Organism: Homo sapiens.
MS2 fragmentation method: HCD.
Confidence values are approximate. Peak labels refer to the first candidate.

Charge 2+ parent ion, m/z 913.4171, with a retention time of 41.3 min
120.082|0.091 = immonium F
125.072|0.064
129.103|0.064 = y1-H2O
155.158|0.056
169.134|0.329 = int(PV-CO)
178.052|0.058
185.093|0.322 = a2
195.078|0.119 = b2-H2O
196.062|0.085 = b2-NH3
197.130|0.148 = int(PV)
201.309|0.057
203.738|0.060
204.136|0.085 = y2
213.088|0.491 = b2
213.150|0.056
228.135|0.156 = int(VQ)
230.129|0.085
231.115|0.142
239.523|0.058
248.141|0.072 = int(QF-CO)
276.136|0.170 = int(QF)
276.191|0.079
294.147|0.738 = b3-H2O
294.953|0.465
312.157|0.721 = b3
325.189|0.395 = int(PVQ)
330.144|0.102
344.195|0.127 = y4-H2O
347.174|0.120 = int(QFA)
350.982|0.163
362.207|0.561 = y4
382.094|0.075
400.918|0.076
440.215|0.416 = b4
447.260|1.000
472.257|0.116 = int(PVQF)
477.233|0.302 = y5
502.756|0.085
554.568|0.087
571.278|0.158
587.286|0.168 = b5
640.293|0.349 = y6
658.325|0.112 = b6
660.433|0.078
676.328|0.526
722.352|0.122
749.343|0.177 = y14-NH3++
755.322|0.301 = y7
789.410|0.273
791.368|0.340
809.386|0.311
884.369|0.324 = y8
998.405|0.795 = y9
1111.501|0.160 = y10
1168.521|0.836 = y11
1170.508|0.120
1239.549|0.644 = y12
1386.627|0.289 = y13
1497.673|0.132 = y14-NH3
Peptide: N(+0.98)PVQFAGINEDYDGTGK
Reliability: 99%
Calculated mass: 1824.8166 Da; Species: Homo sapiens; Observed mass: 1824.820 Da